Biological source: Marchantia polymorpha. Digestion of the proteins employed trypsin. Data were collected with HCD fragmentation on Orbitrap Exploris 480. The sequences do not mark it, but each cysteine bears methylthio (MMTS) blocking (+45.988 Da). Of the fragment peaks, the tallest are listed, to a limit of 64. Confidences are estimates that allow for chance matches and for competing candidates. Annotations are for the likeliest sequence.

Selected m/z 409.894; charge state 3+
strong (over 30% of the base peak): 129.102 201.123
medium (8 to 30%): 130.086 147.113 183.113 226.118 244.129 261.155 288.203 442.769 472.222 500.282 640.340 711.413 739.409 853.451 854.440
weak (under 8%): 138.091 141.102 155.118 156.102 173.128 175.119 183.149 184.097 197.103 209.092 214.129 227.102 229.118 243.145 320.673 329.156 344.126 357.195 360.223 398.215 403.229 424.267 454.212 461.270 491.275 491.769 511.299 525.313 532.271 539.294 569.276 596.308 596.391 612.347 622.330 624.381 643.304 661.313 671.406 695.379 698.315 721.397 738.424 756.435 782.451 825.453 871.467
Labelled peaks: 147.113 (y(1)) | 261.155 (y(2)) | 360.223 (y(3)) | 461.270 (y(4)) | 671.406 (y(6)) | 442.769 (y(8) 2+) | 500.282 (y(9) 2+) | 229.118 (b(2)) | 129.102 (y(1)-H2O) | 130.086 (y(1)-NH3) | 243.145 (y(2)-H2O) | 244.129 (y(2)-NH3) | 491.275 (y(9)-H2O 2+) | 491.769 (y(9)-NH3 2+) | 201.123 (a(2)) | 214.129 (int(GR)) | 329.156 (int(DGR)) | 424.267 (int(GRPI))
Plausible peptides:
* DLDGRPITVNK (firm)
Chemical formula: C52H90N16O18
Calculated mass: 1226.6619 Da
Bonds covered: 7 of 10
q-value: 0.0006
Order not shown by the fragments: D1-L2, G4-R5, P6-I7
Probably co-isolated: KPMDPEEDLR [z=3] - 175.119 (y(1)) | 288.203 (y(2)) | 357.195 (b(3)) | 403.229 (y(3)) | 472.222 (b(4)) | 532.271 (y(4)) | 569.276 (b(5)) | 661.313 (y(5)) | 698.315 (b(6))